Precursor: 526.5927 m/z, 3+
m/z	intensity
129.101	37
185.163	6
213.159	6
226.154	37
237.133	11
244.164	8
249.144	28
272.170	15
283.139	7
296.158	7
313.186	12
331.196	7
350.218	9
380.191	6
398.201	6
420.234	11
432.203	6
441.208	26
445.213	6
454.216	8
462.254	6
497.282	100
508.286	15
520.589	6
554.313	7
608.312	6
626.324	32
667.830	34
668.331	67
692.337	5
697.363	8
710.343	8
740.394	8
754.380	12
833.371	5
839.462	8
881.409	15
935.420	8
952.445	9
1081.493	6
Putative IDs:
#1 VHLSN[Deamidated]GTNGAEPQPR - 0.90
Modifications: deamidation on N5
Monoisotopic mass: 1576.7594 Da
Cleavages seen: 8 of 14
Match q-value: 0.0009
Residues whose order the peaks leave open: V1-H2, S4-T7, P12-Q13, P14-R15
Ion assignments: 272.170 -> y2; 497.282 -> y4; 249.144 -> y4 2+; 626.324 -> y5; 697.363 -> y6; 754.380 -> y7; 237.133 -> b2; 350.218 -> b3; 710.343 -> b7; 881.409 -> b9; 441.208 -> b9 2+; 952.445 -> b10; 1081.493 -> b11; 608.312 -> y5-H2O; 692.337 -> b7-H2O; 432.203 -> b9-H2O 2+; 935.420 -> b10-NH3; 520.589 -> precursor-H2O 3+

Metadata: The study covers Yarrowia lipolytica and Rhodotorula toruloides. Sample conditions: strain: IFO0880; material: cells; method: label-free data-dependent acquisition, Orbitrap Fusion Lumos. The digesting enzyme was trypsin. Fragmentation mode: HCD.